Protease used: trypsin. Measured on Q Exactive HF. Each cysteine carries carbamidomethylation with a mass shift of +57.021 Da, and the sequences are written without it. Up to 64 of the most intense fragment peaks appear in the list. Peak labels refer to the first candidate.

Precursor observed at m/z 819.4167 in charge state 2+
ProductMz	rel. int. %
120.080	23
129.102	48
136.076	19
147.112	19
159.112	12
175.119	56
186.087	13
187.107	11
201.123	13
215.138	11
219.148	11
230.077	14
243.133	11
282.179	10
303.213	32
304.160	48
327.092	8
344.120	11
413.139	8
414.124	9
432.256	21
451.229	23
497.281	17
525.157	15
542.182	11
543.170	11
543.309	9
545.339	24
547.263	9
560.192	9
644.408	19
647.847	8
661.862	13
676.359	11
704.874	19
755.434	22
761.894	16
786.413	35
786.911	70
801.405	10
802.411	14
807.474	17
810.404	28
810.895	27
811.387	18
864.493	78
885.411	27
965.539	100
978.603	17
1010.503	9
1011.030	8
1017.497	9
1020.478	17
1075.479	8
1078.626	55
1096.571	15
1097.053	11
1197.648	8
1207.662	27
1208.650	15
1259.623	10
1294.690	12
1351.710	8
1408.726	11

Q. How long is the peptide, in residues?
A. 15 residues long.

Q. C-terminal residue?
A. R, that is, arginine.

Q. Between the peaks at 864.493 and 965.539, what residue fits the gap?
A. Spacing 101.046 -> threonine (T), residue mass 101.048.

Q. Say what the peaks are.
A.
* 136.076 = immonium Y
* 175.119 = y1
* 215.138 = internal LT
* 230.077 = b2
* 243.133 = internal EL
* 303.213 = y2
* 327.092 = b4-NH3
* 344.120 = b4
* 413.139 = b5-H2O
* 414.124 = b5-NH3
* 432.256 = y3
* 542.182 = b6-H2O
* 543.170 = b6-NH3
* 545.339 = y4
* 560.192 = b6
* 644.408 = y5
* 647.847 = y11(2+)
* 676.359 = y12(2+)
* 704.874 = y13(2+)
* 761.894 = y14(2+)
* 807.474 = y6
* 810.404 = precursor-H2O(2+)
* 810.895 = precursor-NH3(2+)
* 864.493 = y7
* 965.539 = y8
* 1075.479 = b11-H2O
* 1078.626 = y9
* 1207.662 = y10
* 1294.690 = y11
* 1351.710 = y12
* 1408.726 = y13

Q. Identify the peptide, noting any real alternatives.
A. DNGGSELTGYVIEKR (prob. 0.90)